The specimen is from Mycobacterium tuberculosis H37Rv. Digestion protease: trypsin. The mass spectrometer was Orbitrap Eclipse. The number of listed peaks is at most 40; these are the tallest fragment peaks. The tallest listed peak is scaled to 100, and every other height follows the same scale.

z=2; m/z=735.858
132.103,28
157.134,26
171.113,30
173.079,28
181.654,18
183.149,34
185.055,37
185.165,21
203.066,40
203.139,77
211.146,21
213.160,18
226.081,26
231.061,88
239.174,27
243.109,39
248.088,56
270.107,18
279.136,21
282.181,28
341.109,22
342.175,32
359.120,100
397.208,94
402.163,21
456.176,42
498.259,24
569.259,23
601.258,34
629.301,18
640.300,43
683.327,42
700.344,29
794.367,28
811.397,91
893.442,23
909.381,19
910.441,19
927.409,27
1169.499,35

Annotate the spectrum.
y1 = 132.103; y2 = 203.139; b2 = 231.061; b3 = 359.120; b4 = 456.176; b5 = 569.259; b6 = 640.300; b9 = 927.409; b11 = 1169.499; b3-H2O = 341.109; b9-H2O = 909.381; a2 = 203.066; PLA internal = 282.181; PLAD internal = 397.208; DTAN internal = 402.163; PLADT internal = 498.259

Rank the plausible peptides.
1. DDQPLADTANQVAL, 99%

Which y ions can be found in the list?
y1 and y2.

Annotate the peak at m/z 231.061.
m/z: 231.061 | Ion: b2 | Description: the first 2 residues (DD), charge 1+

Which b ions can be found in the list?
b2, b3, b4, b5, b6, b9 and b11.

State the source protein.
5-methyltetrahydropteroyltriglutamate--homocysteine methyltransferase (metE, P9WK07), residues 572 to 585.